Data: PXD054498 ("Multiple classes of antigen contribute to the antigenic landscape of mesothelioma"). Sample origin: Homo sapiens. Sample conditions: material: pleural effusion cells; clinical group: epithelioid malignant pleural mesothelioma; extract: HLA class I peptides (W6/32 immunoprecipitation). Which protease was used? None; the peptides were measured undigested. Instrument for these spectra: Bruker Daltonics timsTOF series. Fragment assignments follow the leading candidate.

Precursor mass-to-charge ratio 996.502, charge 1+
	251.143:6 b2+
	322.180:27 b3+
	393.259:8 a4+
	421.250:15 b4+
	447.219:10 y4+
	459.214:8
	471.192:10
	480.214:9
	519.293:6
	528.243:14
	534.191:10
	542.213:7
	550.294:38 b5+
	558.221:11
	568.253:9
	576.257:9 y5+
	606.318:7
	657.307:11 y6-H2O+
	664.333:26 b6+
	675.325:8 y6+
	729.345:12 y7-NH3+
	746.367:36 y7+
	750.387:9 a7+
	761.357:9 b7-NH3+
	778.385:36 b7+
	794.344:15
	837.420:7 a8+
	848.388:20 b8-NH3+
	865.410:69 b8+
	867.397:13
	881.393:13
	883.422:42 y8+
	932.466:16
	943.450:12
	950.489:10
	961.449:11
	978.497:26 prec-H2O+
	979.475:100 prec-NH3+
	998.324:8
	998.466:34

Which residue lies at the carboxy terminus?
That is leucine or isoleucine (L/I).

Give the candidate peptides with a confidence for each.
  IHAVENNSL, near certain

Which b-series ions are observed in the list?
b2, b3, b4, b5, b6, b7 and b8.

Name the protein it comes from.
B-cell lymphoma 3 protein (BCL3, P20749), residues 281 to 289.

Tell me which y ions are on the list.
y4, y5, y6, y7 and y8.

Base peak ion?
That's prec-NH3+ at m/z 979.475, in other words the whole peptide after loss of ammonia.